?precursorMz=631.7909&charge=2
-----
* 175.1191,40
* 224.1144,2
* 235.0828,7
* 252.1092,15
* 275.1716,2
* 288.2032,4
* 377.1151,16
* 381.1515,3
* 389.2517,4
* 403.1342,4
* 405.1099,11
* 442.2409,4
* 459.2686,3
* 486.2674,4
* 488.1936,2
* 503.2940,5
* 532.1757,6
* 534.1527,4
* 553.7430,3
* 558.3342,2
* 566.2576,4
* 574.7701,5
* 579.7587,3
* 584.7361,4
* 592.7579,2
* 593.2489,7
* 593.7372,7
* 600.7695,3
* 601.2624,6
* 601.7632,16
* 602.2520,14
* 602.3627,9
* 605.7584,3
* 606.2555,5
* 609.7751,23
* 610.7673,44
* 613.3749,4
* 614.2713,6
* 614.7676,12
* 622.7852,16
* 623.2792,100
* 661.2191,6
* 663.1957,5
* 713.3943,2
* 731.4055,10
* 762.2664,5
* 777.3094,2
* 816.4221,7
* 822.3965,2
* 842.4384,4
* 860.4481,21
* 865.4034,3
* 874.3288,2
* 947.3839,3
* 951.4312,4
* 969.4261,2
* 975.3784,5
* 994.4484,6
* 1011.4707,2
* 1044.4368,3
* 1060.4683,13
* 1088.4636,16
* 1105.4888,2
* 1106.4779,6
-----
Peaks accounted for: prec-NH3 2+ = 623.2792, y1 = 175.1191, y7 = 860.4481, b9 = 1088.4636, prec-H2O 2+ = 622.7852, b2 = 252.1092, a9 = 1060.4683, y6 = 731.4055, y5 = 602.3627, b2-NH3 = 235.0828, b4 = 532.1757, y8-NH3 = 994.4484, b5 = 661.2191, y9 2+ = 574.7701, b8 = 975.3784, y4 = 503.2940, y3 = 389.2517, b3 = 403.1342, y2 = 288.2032, y4-NH3 = 486.2674, y7-H2O = 842.4384, y9-NH3 2+ = 566.2576, a8 = 947.3839, a2 = 224.1144, b7 = 874.3288, y6-H2O = 713.3943, b8 2+ = 488.1936, y8 = 1011.4707
Peptide: NHEEEVNTLR with a sodium ion in place of a proton (+21.982 Da) (unlocalised) - fairly high, 90%
Protein match: Keratin, type I cuticular Ha4 (KRT34, O76011)
Position in protein: 193-202

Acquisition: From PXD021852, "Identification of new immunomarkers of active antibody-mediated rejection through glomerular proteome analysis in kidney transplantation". Organism: Homo sapiens. Recorded for this sample: material: laser-microdissected glomeruli from FFPE kidney allograft biopsy. Proteins were subjected to digestion with trypsin. Instrument used: Orbitrap Fusion Lumos.